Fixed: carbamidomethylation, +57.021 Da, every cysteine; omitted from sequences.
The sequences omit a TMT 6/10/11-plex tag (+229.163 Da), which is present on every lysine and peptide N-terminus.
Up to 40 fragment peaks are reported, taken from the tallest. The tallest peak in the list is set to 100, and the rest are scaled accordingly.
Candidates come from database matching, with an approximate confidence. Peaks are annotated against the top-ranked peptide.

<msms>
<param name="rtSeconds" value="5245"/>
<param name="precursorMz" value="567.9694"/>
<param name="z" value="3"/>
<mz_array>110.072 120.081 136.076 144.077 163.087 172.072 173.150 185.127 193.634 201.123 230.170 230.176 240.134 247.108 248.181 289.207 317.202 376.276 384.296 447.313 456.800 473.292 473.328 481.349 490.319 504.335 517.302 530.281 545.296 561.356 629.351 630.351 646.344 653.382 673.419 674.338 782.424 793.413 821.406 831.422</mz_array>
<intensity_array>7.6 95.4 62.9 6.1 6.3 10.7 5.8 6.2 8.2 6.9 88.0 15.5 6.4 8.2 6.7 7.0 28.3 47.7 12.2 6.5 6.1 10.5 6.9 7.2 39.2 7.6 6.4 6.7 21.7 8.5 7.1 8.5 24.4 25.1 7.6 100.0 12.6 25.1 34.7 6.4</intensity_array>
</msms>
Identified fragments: 376.276 [y1 +K] | 490.319 [y2 +N] | 653.382 [y3 +Y] | 782.424 [y4 +E] | 317.202 [b1 +S] | 545.296 [b3 +PM] | 674.338 [b4 +E] | 821.406 [b5 +F] | 473.292 [y2-NH3] | 289.207 [a1] | 517.302 [a3] | 646.344 [a4] | 793.413 [a5] | 120.081 [imm. F] | 136.076 [imm. Y] | 230.170 [whole tag]
First choice: SPMEFVEYNK - 99%
Mods: only the fixed ones
Elemental formula: C72[13C]8H122N14[15N]2O22S
Monoisotopic mass: 1700.8849 Da
Error: +0.8 ppm
Cleavages seen: 8 of 9
Protein match: 1-phosphatidylinositol 4,5-bisphosphate phosphodiesterase beta-3 (PLCB3, Q01970)
Order taken from the database: P2-M3

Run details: Taxon: Homo sapiens. Experimental condition: run type: fraction series; material: cells; fraction: 4. Digestion protease: trypsin. Spectra were recorded on Q Exactive HF using HCD fragmentation.